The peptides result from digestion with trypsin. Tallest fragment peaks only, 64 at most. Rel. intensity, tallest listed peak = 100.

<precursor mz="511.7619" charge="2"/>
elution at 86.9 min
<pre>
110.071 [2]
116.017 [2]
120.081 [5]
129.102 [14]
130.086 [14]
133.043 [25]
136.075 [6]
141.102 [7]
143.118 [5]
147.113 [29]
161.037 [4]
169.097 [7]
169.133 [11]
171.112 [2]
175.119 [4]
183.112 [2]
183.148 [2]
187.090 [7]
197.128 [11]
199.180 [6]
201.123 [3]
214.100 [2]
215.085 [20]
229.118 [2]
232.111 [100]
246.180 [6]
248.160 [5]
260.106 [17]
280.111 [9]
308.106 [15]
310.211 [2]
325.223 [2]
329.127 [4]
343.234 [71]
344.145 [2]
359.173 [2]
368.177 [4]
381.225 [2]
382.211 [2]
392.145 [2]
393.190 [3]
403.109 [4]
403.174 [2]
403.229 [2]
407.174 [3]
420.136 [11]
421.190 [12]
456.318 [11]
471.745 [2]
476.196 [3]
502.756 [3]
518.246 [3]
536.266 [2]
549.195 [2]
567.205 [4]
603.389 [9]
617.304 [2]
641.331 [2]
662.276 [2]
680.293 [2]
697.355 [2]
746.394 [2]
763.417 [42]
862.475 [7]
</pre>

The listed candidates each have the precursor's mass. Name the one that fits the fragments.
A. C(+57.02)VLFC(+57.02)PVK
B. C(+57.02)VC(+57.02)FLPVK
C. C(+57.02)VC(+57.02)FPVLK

The answer is B, C(+57.02)VC(+57.02)FLPVK. Matched ions (b and y): 8 for A, 11 for B and 9 for C.

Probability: 0.99
Assignments: y_1 = 147.113; y_2 = 246.180; y_3 = 343.234; y_4 = 456.318; y_5 = 603.389; y_6 = 763.417; y_6++ = 382.211; b_2 = 260.106; b_3 = 420.136; b_4 = 567.205; b_5 = 680.293; y_1-H2O = 129.102; y_1-NH3 = 130.086; y_3-H2O = 325.223; y_6-NH3 = 746.394; b_4-H2O = 549.195; b_5-H2O = 662.276; a_1 = 133.043; a_2 = 232.111; a_3 = 392.145; prec-H2O++ = 502.756; internal PV-CO = 169.133; internal PV = 197.128; internal C(+57.02)F-CO = 280.111; internal C(+57.02)F = 308.106; internal LPV = 310.211; internal VC(+57.02)F = 407.174; internal C(+57.02)FL = 421.190; internal C(+57.02)FLP = 518.246; immonium F = 120.081